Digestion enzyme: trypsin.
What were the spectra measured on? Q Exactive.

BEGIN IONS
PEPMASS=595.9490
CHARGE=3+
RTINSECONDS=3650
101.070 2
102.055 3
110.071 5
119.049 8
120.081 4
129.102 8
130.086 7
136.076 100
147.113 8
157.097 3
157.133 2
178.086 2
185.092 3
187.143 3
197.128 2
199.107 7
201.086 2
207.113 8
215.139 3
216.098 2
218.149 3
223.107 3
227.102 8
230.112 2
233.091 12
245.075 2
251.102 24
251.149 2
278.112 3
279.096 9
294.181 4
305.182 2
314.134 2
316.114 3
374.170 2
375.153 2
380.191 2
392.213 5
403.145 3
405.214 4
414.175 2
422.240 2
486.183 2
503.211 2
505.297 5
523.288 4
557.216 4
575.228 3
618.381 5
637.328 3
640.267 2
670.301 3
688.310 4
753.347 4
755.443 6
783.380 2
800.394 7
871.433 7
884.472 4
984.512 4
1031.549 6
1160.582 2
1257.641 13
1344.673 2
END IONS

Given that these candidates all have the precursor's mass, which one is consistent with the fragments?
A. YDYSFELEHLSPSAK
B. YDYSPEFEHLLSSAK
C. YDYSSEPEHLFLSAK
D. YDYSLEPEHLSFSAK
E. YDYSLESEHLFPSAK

Best fit: B

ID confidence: 99%
Ion assignments: Imm-E = 102.055, Imm-H = 110.071, Imm-F = 120.081, y1-H2O = 129.102, y1-NH3 = 130.086, Imm-Y = 136.076, y1 = 147.113, internal SP-CO = 157.097, internal SP = 185.092, internal PE-CO = 199.107, y2 = 218.149, internal PE = 227.102, a2 = 251.102, internal HL = 251.149, b2 = 279.096, y3 = 305.182, internal SPE = 314.134, internal PEF = 374.170, internal EHL = 380.191, y4 = 392.213, internal FEH = 414.175, internal PEFE = 503.211, y5 = 505.297, y6 = 618.381, internal PEFEH = 640.267, y7 = 755.443, y8 = 884.472, y9 = 1031.549, y10 = 1160.582, y11 = 1257.641, y12 = 1344.673
Probably mixed in: ITASDEALLAYNTQFK [z=3] - b2 = 215.139, y2 = 294.181, y3 = 422.240, y4 = 523.288, y5 = 637.328, b7 = 688.310, y6 = 800.394, y7 = 871.433, y8 = 984.512